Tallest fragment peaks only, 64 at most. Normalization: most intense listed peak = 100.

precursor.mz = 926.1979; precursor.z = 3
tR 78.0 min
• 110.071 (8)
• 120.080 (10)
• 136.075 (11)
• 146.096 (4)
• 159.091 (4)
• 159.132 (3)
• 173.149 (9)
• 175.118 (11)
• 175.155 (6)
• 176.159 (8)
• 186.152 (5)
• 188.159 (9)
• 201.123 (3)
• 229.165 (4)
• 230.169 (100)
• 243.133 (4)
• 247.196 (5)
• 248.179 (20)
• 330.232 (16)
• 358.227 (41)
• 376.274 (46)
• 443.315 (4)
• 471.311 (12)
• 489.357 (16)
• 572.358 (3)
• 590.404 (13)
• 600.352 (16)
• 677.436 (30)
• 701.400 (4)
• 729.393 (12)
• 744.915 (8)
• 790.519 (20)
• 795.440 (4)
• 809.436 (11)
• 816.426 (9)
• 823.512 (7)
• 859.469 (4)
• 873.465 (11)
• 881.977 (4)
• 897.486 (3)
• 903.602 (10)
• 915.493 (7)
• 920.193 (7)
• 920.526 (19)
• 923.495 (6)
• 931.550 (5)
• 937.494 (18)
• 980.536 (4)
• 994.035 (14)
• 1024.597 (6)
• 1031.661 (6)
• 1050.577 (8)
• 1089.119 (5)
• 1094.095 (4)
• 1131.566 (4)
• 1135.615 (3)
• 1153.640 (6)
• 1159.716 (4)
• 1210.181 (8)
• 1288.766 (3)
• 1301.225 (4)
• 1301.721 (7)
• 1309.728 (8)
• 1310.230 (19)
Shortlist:
  (+229.16)-QLEESVSEK(+229.16)EQQLLSTLK(+229.16): near certain, 99%
Elemental formula: C113[13C]12H213N26[15N]3O40; Error: -4.3 ppm; Share of listed intensity explained: 75%; Bond coverage: 16 of 17; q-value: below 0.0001; Protein match: Chromosome-associated kinesin KIF4 (Kif4, P33174); Residues: 948-965; Species: Mus musculus; Stretches of unproven order: S7-E8
Peak assignments:
int. LS 201.123
intact tag 230.169
int. LE 243.133
a1 330.232
b1 358.227
y1 376.274
a2 443.315
b2 471.311
y2 489.357
a3 572.358
y3 590.404
b3 600.352
y4 677.436
a4 701.400
b4 729.393
b9 2+ 744.915
y5 790.519
b10 2+ 809.436
b5 816.426
y10 2+ 823.512
b11 2+ 873.465
b6-H2O 897.486
y6 903.602
b6 915.493
prec-H2O 3+ 920.193
prec-NH3 3+ 920.526
y12 2+ 931.550
b12 2+ 937.494
b13 2+ 994.035
y14 2+ 1024.597
y7 1031.661
b14 2+ 1050.577
y15 2+ 1089.119
b15 2+ 1094.095
b8 1131.566
b16-H2O 2+ 1135.615
y16 2+ 1153.640
y8 1159.716
y17 2+ 1210.181
y9 1288.766

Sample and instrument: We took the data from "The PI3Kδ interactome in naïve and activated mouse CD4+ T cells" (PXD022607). The material is from Mus musculus. Streptavidin pull-down of p110δ-AviTag or control from lysates; in-gel trypsin digestion; TMT10plex labelling; high-pH reversed-phase fractionation; nLC-MS/MS on Q Exactive Plus with HCD. The sample: material: CD4+ T cell blasts; extract: streptavidin affinity purification; mixed: p110δ-AviTag vs control pull-down, unstimulated vs TCR-stimulated. Digestion was done with trypsin. Recorded with HCD fragmentation (instrument: Q Exactive Plus).